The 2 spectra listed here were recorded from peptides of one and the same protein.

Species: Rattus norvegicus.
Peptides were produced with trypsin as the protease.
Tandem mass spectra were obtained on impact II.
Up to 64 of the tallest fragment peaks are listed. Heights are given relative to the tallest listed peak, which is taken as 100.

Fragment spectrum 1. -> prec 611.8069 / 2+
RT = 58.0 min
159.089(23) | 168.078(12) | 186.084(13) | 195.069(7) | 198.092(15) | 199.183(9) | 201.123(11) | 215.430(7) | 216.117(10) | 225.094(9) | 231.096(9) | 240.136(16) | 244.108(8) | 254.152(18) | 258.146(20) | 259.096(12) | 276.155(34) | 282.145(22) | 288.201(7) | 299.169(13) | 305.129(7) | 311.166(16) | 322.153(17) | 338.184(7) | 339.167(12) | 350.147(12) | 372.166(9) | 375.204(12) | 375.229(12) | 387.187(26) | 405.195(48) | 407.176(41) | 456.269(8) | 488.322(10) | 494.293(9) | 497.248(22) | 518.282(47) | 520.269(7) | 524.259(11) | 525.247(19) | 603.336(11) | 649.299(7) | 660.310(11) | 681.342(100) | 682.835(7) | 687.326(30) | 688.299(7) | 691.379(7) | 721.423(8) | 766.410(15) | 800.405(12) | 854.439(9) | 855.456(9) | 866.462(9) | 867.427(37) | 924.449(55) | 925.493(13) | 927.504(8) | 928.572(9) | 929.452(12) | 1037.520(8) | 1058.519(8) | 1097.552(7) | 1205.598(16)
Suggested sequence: QGIGWYLEEK (very strong, 99%)
Fragment annotation:
159.089 → immonium W
168.078 → b2-H2O
244.108 → int GW
258.146 → y2-H2O
276.155 → y2
282.145 → b3-NH3
299.169 → b3
322.153 → int WY-CO
338.184 → b4-H2O
339.167 → b4-NH3
350.147 → int WY
387.187 → y3-H2O
405.195 → y3
518.282 → y4
524.259 → b5-H2O
525.247 → b5-NH3
681.342 → y5
687.326 → b6-H2O
688.299 → b6-NH3
800.405 → b7-H2O
867.427 → y6
924.449 → y7
929.452 → b8-H2O
1037.520 → y8

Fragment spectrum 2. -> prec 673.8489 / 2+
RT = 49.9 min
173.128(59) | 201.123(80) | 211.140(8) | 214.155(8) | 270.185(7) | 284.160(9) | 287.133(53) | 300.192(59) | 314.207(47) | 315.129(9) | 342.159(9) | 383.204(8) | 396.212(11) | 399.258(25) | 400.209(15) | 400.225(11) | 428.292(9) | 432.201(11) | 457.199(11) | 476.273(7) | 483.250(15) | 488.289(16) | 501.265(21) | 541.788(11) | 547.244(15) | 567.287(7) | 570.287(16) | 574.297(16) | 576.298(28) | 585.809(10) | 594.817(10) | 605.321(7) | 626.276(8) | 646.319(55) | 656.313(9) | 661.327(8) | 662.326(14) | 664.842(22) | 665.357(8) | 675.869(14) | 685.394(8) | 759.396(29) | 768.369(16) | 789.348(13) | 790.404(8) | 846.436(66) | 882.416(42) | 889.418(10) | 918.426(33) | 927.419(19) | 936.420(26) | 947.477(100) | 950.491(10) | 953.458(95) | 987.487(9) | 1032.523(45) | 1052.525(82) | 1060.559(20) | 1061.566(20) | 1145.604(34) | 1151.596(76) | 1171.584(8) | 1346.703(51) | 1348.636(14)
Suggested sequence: SAQLTSLVDADAR (very strong, 99%)
Fragment annotation:
287.133 → b3
300.192 → int SLV
400.225 → b4
483.250 → b5-H2O
501.265 → b5
547.244 → y5
570.287 → b6-H2O
585.809 → y11-H2O++
594.817 → y11++
646.319 → y6
664.842 → prec-H2O++
759.396 → y7
846.436 → y8
947.477 → y9
1060.559 → y10
1061.566 → y10 isotope
1171.584 → y11-NH3

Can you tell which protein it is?
Formimidoyltransferase-cyclodeaminase (Ftcd, O88618).

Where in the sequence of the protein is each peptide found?
QGIGWYLEEK (220-229), SAQLTSLVDADAR (402-414).

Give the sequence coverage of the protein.
4% (23 of 541 residues).